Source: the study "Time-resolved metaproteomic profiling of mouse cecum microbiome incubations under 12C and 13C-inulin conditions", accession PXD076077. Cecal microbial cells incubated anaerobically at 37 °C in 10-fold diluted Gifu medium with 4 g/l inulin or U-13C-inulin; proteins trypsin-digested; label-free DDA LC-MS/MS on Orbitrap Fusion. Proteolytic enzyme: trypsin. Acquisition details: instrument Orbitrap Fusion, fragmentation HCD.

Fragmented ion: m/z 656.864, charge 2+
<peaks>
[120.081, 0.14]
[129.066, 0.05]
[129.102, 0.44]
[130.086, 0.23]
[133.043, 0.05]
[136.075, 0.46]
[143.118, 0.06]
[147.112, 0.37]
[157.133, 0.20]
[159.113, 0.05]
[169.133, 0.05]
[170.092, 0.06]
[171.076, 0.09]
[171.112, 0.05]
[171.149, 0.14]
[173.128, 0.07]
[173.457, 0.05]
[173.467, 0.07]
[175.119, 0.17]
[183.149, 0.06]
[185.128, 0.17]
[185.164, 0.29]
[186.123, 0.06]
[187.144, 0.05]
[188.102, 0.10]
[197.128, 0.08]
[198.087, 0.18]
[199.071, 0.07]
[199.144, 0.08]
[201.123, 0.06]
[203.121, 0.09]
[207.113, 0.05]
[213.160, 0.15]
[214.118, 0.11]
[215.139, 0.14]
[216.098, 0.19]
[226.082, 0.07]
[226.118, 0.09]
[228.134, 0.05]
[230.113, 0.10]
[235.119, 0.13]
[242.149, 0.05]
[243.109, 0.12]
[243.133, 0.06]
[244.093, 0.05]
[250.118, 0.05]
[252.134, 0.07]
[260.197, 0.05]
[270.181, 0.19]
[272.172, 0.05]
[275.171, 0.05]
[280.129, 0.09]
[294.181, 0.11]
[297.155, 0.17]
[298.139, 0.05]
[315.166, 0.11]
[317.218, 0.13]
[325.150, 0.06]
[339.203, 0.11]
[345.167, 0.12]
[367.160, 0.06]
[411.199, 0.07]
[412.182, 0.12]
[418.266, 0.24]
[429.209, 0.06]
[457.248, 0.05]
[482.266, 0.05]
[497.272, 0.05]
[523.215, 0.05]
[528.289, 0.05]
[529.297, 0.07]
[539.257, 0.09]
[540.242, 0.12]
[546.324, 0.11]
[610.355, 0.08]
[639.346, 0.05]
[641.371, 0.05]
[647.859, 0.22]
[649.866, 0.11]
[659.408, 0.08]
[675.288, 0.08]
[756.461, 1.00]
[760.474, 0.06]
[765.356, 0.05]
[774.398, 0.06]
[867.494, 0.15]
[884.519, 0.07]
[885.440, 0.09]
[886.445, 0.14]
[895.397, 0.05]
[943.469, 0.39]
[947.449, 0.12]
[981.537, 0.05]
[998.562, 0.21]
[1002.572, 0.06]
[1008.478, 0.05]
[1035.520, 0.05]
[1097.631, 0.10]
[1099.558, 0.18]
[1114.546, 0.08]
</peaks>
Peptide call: QSVNQPLQTGIK
Reliability: confident
Molecular formula: C56H97N17O19
Calculated mass: 1311.7147 Da
Share of listed intensity explained: 44%
Bond coverage: 10 of 11
Peak labels: {"y1": 147.112, "y2": 260.197, "y3": 317.218, "y4": 418.266, "y5": 546.324, "y6": 659.408, "y7": 756.461, "y8": 884.519, "y9": 998.562, "y10": 1097.631, "b2": 216.098, "b3": 315.166, "b4": 429.209, "y1-H2O": 129.102, "y1-NH3": 130.086, "y5-NH3": 529.297, "y8-NH3": 867.494, "y9-NH3": 981.537, "b2-H2O": 198.087, "b2-NH3": 199.071, "b3-H2O": 297.155, "b3-NH3": 298.139, "b4-H2O": 411.199, "b4-NH3": 412.182, "b5-H2O": 539.257, "b5-NH3": 540.242, "b10-H2O": 1035.520, "a2": 188.102, "parent-H2O^2": 647.859, "internal QPL": 339.203, "internal PLQTG": 497.272, "internal PLQTGI": 610.355}